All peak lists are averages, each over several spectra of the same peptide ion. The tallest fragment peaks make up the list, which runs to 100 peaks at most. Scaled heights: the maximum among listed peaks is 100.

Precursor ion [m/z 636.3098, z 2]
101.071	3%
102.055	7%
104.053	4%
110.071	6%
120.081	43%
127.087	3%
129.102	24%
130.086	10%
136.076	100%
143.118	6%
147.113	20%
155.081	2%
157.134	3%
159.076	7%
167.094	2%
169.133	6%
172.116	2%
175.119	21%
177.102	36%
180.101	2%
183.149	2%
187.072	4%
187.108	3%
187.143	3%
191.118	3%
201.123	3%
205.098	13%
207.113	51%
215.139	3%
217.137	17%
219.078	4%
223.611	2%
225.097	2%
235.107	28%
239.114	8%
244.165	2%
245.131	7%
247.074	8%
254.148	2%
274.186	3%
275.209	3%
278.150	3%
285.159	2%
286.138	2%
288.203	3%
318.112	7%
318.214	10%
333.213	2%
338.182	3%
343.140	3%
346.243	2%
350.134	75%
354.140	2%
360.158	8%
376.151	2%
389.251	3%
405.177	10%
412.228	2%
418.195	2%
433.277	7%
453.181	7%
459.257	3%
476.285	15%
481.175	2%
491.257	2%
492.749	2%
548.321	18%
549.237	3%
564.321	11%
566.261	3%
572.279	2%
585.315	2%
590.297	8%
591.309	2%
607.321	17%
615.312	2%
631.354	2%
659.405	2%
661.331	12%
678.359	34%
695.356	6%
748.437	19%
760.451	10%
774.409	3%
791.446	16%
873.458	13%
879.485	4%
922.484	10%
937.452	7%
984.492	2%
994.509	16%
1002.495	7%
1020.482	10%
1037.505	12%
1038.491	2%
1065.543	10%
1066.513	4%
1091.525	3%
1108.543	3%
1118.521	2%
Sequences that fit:
#1 YADMLAMSAK(+43.01)K, 99%
Modifications: carbamylation on K10
Molecular formula: C54H90N14O17S2
Matched intensity: 58%
Bonds covered: 10 of 10
Protein match: Tryptophanase (tnaA, P0A853)
Location: 260-270
Order taken from the database: none
Peak labels:
y1 147.113
y2 318.214
y3 389.251
y4 476.285
y5 607.321
y6 678.359
y7 791.446
y8 922.484
y9 1037.505
y10 1108.543
b2 235.107
b3 350.134
b4 481.175
y1-18 129.102
y1-17 130.086
y4-17 459.257
y5-17 590.297
y6-17 661.331
y9-17 1020.482
y10-17 1091.525
a2 207.113
a4 453.181
int SA 159.076
int AD 187.072
int ML-28 217.137
int MS 219.078
int ML 245.131
int DM 247.074
int ADM 318.112
int DML 360.158
immonium M 104.053
immonium Y 136.076
y5-17 isotope 591.309
y9 isotope 1038.491

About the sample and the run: In terms of species, the sample is from Escherichia coli. How were the ions fragmented? By HCD.